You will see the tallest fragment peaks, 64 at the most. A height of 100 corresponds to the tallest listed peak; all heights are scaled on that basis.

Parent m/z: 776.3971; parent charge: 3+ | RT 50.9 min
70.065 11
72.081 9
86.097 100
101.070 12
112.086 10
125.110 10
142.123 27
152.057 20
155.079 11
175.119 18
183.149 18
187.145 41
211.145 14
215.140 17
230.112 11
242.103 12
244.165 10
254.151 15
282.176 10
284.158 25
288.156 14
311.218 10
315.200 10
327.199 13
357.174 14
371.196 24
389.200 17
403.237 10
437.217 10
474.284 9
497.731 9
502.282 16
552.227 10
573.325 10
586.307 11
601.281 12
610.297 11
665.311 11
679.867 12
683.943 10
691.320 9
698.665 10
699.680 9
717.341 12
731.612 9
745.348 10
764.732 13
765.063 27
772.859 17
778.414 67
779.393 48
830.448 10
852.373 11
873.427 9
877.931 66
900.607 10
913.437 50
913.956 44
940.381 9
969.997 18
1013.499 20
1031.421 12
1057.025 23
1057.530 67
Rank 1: LTSSLAPLVAEAEATHGELFDR [90%]
Mods: none
Elemental formula: C102H163N27O35
Calculated monoisotopic mass: 2326.1805 Da
Precursor error: -4.7 ppm
Intensity explained: 39%
Bonds covered: 9 of 21
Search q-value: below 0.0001
Source protein: ATP-dependent RNA helicase DeaD (deaD, Q88LR1)
Protein positions: 387-408
Species: Pseudomonas putida
Precursor neutral mass: 2326.169 Da
Residues whose order the peaks leave open: L1-T2, P7-L8, V9-T15, H16-L19, F20-D21
What each peak is:
70.065 → P immonium
72.081 → V immonium
86.097 → L/I immonium
112.086 → R-NH3 immonium
175.119 → y(1)
187.145 → a(2)
215.140 → b(2)
284.158 → b(3)-H2O
288.156 → int(SSL)
371.196 → b(4)-H2O
389.200 → b(4)
437.217 → y(3)
502.282 → b(5)
573.325 → b(6)
772.859 → y(14)++
873.427 → y(7)
877.931 → y(16)++
969.997 → y(18)++
1013.499 → y(19)++
1057.025 → y(20)++

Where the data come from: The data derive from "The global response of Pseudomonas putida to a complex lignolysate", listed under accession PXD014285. The sample comes from Pseudomonas putida KT2440. Conditions of this sample: strain: KT2440; material: cell pellet; time: 10 hours. The peptides result from digestion with trypsin. Recorded on 6550 iFunnel Q-TOF LC/MS.